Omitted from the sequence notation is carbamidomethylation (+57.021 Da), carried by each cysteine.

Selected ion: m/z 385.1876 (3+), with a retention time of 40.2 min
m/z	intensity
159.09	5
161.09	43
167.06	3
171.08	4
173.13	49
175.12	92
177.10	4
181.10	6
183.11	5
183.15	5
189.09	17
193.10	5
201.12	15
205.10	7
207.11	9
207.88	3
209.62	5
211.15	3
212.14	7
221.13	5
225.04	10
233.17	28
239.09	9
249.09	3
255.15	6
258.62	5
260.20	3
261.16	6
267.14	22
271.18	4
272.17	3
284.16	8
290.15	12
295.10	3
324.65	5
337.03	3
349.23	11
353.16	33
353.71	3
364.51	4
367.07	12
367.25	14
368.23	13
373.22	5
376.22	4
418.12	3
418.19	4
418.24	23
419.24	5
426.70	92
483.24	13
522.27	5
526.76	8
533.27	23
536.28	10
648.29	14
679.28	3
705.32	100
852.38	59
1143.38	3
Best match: TSLFGDDKDR (99%)
Modified residues: none
Calculated mass: 1152.5411 Da
Precursor mass error: -0.1 ppm
Share of listed intensity explained: 78%
Backbone bonds with an ion: 9 of 9
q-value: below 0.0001
From protein: Arginine--tRNA ligase (argS, O67068)
Position in protein: 320-329
Species: Aquifex aeolicus
Precursor neutral mass: 1152.541 Da
Residues the ladder does not order: none
Fragment assignments:
161.09  a2
171.08  b2-H2O
173.13  internal-SL-CO
175.12  y1
177.10  internal-FG-CO
183.11  internal-SL-H2O
189.09  b2
201.12  internal-SL
205.10  internal-FG
209.62  y3(2+)
233.17  internal-LF-CO
258.62  y4-NH3(2+)
261.16  internal-LF
267.14  y4(2+)
284.16  b3-H2O
290.15  y2
324.65  y5(2+)
353.16  y6(2+)
418.24  y3
426.70  y7(2+)
483.24  y8(2+)
526.76  y9(2+)
533.27  y4
648.29  y5
705.32  y6
852.38  y7

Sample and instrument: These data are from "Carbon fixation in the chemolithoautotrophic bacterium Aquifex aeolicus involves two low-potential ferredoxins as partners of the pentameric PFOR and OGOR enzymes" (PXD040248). Sample from Aquifex aeolicus. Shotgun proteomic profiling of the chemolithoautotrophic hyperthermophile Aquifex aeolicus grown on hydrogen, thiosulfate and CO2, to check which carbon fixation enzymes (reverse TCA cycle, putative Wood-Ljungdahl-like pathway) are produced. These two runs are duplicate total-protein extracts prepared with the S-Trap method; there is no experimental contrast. Sample conditions: strain: VF5; material: cells; medium: SME mineral medium with H2/CO2 and thiosulfate; time: late exponential phase; extract: soluble fraction. Digestion enzyme: trypsin. The spectra come from Q Exactive, and fragmentation was by HCD.